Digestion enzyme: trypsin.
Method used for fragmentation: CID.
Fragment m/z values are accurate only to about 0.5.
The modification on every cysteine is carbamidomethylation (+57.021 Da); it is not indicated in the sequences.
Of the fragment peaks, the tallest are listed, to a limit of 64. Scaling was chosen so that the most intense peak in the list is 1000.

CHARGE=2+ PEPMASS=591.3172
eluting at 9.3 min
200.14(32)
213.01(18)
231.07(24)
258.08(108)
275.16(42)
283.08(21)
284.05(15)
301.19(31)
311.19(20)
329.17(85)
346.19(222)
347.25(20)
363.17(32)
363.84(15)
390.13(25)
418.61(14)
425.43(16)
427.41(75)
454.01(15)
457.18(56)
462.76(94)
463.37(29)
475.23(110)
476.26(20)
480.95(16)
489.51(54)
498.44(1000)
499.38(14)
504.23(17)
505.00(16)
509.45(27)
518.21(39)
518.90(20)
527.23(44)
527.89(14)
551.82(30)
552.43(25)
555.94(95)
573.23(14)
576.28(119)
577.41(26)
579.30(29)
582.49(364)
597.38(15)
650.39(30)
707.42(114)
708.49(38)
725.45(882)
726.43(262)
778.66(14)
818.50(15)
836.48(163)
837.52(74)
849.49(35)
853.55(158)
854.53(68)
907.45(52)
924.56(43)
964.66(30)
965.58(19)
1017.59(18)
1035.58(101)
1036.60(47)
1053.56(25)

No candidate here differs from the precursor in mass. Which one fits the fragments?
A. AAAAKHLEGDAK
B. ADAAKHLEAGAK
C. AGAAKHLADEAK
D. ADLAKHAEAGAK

ADAAKHLEAGAK, labeled B.

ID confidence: high, 99%
Labelled peaks: y2-H2O (200.14), b3 (258.08), y3 (275.16), a4 (301.19), b4-H2O (311.19), b4 (329.17), y4 (346.19), y7^2 (363.17), y8^2 (427.41), y9^2 (462.76), y5 (475.23), y5 iso1 (476.26), y10^2 (498.44), y11^2 (555.94), b6-H2O (576.28), precursor-H2O^2 (582.49), b7 (707.42), y7 (725.45), y7 iso1 (726.43), b8 (836.48), b8 iso1 (837.52), y8 (853.55), y8 iso1 (854.53), b9 (907.45), y9 (924.56), b11 (1035.58), b11 iso1 (1036.60)